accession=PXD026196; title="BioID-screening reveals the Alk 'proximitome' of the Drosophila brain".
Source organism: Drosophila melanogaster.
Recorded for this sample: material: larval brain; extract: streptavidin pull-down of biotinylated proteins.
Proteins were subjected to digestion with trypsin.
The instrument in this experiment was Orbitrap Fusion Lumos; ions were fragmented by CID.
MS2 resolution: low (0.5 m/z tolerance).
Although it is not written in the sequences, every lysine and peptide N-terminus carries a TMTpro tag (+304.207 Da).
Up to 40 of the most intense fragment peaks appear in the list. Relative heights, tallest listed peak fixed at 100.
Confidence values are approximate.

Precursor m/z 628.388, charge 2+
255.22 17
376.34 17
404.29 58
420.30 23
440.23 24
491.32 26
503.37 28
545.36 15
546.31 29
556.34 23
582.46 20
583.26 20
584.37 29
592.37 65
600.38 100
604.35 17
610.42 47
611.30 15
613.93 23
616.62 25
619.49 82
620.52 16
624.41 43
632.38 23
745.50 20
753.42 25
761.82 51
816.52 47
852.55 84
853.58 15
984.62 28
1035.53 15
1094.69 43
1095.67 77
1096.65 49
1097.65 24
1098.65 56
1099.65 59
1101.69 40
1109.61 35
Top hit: VVEIAPAPR
P(correct): 99%
Formula: C51[13C]7H99N13[15N]2O15
Calculated mass: 1254.7621 Da
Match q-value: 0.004
From protein: Pyruvate carboxylase (Pcb, Q0E9E2)
Location: 276-284
Taxon: Drosophila melanogaster
Precursor neutral mass: 1254.761 Da
Order not shown by the fragments: P6-A7, P8-R9
What each peak is:
* 255.22 = y2-NH3
* 376.34 = a1
* 404.29 = b1
* 440.23 = y4
* 503.37 = b2
* 604.35 = a3
* 619.49 = precursor-H2O²⁺
* 624.41 = y6
* 632.38 = b3
* 745.50 = b4
* 753.42 = y7
* 816.52 = b5
* 852.55 = y8
* 853.58 = y8 iso1
* 984.62 = b7